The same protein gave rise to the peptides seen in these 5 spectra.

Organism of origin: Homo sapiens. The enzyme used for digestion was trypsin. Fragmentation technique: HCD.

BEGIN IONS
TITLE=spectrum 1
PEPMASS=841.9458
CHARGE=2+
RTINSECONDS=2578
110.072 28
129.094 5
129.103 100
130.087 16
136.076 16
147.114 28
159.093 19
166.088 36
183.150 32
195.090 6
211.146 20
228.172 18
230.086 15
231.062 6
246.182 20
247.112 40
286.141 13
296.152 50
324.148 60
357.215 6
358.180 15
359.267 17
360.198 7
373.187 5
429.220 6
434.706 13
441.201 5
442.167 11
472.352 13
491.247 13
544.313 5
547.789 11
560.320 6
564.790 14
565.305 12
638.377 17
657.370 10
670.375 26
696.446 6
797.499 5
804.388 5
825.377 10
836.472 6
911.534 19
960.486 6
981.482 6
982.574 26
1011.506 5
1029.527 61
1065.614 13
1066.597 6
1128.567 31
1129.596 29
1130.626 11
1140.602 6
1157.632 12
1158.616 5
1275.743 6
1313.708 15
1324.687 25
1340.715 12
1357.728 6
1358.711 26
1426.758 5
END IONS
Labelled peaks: 147.11: y1, 246.18: y2, 359.27: y3, 472.35: y4, 696.45: y6, 797.50: y7, 911.53: y8, 982.57: y9, 565.31: y10(2+), 670.38: y12(2+), 231.06: b2, 441.20: b4, 129.10: y1-H2O, 130.09: y1-NH3, 228.17: y2-H2O, 1065.61: y10-CH4SO, 1275.74: y12-CH4SO, 638.38: y12-CH4SO(2+), 358.18: internal PLM[+15.9949], 429.22: internal PLM[+15.9949]A, 110.07: imm H
ID: DDLPLM[+15.9949]ANTSHILVK - 0.99

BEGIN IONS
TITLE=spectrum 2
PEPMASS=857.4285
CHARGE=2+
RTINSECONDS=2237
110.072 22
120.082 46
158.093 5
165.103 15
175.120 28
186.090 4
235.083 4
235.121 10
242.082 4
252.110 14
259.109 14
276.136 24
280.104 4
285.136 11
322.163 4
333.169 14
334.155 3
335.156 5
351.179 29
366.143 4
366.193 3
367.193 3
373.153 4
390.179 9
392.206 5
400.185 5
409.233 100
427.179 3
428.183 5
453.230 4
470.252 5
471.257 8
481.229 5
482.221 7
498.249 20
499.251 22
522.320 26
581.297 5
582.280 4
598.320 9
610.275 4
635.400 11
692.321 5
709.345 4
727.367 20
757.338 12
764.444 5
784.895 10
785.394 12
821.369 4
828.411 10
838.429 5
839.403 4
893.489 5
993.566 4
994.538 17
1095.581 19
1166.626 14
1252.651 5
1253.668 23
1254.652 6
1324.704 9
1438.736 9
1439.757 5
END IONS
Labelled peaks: 175.12: y1, 409.23: y3, 522.32: y4, 635.40: y5, 764.44: y6, 893.49: y7, 994.54: y8, 1095.58: y9, 1166.63: y10, 1253.67: y11, 1324.70: y12, 1438.74: y13, 276.14: b2, 390.18: b3, 158.09: y1-NH3, 392.21: y3-NH3, 259.11: b2-NH3, 373.15: b3-NH3, 186.09: internal NA, 235.12: internal PH, 110.07: imm H, 120.08: imm F
ID: FQNASATTQ[+0.9840]EIIPHR - 0.90

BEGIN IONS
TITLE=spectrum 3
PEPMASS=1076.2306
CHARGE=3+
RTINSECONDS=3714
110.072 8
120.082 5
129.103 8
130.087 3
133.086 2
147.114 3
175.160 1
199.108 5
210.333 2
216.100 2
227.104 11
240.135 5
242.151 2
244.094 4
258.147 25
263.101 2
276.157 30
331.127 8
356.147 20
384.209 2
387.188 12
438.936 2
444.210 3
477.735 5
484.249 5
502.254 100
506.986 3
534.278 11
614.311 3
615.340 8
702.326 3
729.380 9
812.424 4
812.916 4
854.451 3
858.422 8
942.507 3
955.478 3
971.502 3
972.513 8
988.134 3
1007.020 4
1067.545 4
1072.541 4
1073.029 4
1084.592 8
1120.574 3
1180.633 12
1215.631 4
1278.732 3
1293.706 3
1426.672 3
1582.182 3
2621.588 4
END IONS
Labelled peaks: 147.11: y1, 276.16: y2, 502.25: y4, 615.34: y5, 729.38: y6, 858.42: y7, 971.50: y8, 1084.59: y9, 1215.63: y10, 384.21: b3, 477.74: b8(2+), 1067.55: b9, 534.28: b9(2+), 1180.63: b10, 1293.71: b11, 812.42: b14(2+), 942.51: b16(2+), 129.10: y1-H2O, 130.09: y1-NH3, 258.15: y2-H2O, 387.19: y3-H2O, 484.25: y4-H2O, 614.31: b5-H2O, 199.11: internal PE-CO, 216.10: internal SQ, 227.10: internal PE, 242.15: internal QL, 244.09: internal QD, 331.13: internal SQD, 356.15: internal PEE, 444.21: internal LSQD, 110.07: imm H, 120.08: imm F
ID: FVHTFHGQLILSQDFLQMLLENIPEEK - 0.99

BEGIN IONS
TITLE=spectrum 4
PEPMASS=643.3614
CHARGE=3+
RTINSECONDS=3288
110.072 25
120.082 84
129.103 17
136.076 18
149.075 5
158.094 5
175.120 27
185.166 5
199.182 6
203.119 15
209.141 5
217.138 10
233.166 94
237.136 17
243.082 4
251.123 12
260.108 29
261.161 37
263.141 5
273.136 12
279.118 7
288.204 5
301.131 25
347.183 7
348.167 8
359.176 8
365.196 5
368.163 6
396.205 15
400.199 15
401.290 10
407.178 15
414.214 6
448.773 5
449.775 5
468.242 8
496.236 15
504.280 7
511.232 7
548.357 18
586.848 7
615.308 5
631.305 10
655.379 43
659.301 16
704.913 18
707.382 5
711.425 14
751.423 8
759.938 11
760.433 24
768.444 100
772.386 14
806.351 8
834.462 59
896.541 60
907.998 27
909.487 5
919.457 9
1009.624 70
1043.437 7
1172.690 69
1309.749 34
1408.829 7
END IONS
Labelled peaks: 175.12: y1, 288.20: y2, 401.29: y3, 548.36: y4, 711.43: y5, 768.44: y6, 896.54: y7, 448.77: y7(2+), 1009.62: y8, 1172.69: y9, 586.85: y9(2+), 1309.75: y10, 655.38: y10(2+), 1408.83: y11, 704.91: y11(2+), 834.46: y13(2+), 908.00: y14(2+), 261.16: b2, 919.46: b7, 158.09: y1-NH3, 751.42: y6-NH3, 760.43: y12-NH3(2+), 233.17: a2, 209.14: internal VH-CO, 237.14: internal VH, 251.12: internal FM-CO, 260.11: internal MQ, 273.14: internal HY-CO, 279.12: internal FM, 301.13: internal HY, 359.18: internal MQV, 365.20: internal QVH, 368.16: internal GYF, 400.20: internal VHY, 407.18: internal FMQ, 414.21: internal HYL, 496.24: internal MQVH, 110.07: imm H, 120.08: imm F, 136.08: imm Y
ID: IFMQVHYLKGYFLLR - 0.99

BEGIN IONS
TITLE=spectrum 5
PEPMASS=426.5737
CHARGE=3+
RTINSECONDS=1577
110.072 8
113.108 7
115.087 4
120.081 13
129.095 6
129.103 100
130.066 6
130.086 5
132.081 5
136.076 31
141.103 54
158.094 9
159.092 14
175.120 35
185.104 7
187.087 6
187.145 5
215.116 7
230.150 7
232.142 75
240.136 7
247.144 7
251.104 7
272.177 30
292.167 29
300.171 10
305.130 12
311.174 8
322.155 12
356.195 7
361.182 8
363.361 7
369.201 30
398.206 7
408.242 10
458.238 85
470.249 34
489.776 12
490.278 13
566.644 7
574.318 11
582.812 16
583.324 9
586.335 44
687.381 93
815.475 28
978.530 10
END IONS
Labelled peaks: 175.12: y1, 232.14: y2, 361.18: y3, 458.24: y4, 586.34: y5, 687.38: y6, 815.48: y7, 408.24: y7(2+), 978.53: y8, 489.78: y8(2+), 582.81: y9(2+), 300.17: b2, 158.09: y1-NH3, 215.12: y2-NH3, 272.18: a2, 230.15: internal KT, 292.17: internal YK, 136.08: imm Y, 159.09: imm W, 490.28: y8(2+)+i
ID: IWYKTKPEGR - 0.99

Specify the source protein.
Aminopeptidase O (AOPEP, Q8N6M6).

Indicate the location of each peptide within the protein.
DDLPLMANTSHILVK (10-24), IWYKTKPEGR (246-255), FQNASATTQEIIPHR (387-401), IFMQVHYLKGYFLLR (580-594), FVHTFHGQLILSQDFLQMLLENIPEEK (612-638).

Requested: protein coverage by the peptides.
82 of 819 residues, which is 10%.